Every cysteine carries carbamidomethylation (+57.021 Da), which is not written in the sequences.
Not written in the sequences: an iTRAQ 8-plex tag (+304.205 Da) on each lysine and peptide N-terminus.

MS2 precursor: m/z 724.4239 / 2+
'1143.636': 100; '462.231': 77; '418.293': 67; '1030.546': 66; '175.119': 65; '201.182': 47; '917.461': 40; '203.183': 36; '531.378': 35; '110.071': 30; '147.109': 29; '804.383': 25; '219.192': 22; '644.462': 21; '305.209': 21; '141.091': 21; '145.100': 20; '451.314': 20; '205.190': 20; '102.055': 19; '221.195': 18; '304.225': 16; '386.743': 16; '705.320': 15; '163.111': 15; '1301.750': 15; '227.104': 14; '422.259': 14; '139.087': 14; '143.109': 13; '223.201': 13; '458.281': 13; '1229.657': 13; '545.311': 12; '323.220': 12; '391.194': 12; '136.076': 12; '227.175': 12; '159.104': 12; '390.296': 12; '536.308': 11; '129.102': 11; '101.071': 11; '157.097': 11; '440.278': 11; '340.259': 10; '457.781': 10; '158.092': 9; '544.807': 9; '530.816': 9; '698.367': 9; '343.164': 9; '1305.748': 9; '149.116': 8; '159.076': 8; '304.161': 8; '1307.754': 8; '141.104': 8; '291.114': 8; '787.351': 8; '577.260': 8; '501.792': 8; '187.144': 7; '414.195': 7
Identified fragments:
mz,ion
175.119,y1 +R
304.161,y2 +E
391.194,y3 +S
462.231,y4 +A
577.260,y5 +D
705.320,y6 +Q
804.383,y7 +V
917.461,y8 +I
1030.546,y9 +L
418.293,b1 +L
531.378,b2 +L
644.462,b3 +I
158.092,y1-NH3
787.351,y7-NH3
390.296,a1
414.195,int VQDA
101.071,Imm-Q
102.055,Imm-E
Candidates, best first:
* LLIVQDASER	0.99
Calculated monoisotopic mass: 1446.8349 Da
Intensity explained: 40%
Protein: STARD3 N-terminal like (STARD3NL, A0A452F6C7)
Protein's organism: Capra hircus
Observed mass: 1446.833 Da

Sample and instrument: Source organism: Capra hircus. Recorded for this sample: strain: Anhui white goat; material: ovary; itraq mix: prepubertal and pubertal ovaries. For digestion, trypsin was used. The instrument in this experiment was Q Exactive HF.